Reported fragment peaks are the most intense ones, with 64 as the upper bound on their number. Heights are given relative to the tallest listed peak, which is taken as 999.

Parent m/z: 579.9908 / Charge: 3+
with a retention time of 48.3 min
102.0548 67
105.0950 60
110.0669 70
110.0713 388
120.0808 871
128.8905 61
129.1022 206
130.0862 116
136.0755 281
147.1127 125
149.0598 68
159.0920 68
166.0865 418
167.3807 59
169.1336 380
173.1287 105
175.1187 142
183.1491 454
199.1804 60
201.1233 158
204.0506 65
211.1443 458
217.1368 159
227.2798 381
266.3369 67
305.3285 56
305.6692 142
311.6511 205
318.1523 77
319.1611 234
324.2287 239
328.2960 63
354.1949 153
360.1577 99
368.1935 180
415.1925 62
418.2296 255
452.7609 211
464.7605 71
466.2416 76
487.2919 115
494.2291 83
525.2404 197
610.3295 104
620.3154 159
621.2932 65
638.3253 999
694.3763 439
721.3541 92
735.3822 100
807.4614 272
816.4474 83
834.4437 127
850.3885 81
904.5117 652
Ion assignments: 147.1127 y1, 319.1611 y3, 418.2296 y4, 694.3763 y6, 807.4614 y7, 904.5117 y8, 452.7609 y8(2+), 525.2404 b5, 638.3253 b6, 735.3822 b7, 368.1935 b7(2+), 834.4437 b8, 129.1022 y1-18, 130.0862 y1-17, 620.3154 b6-18, 621.2932 b6-17, 610.3295 a6, 183.1491 int. LP-28, 211.1443 int. LP, 324.2287 int. PLI, 466.2416 int. HTNL, 487.2919 int. PLIY, 110.0713 H immonium, 136.0755 Y immonium
Peptide matches: {"TAHTNLPVPLIYVGDK": "99%"}
Elemental formula: C80H128N20O23
Bond coverage: 9 of 15
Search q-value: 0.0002
Observed mass: 1736.951 Da
Peptide ends: one end was not made by the enzyme

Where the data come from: Enzyme: trypsin. These are HCD spectra.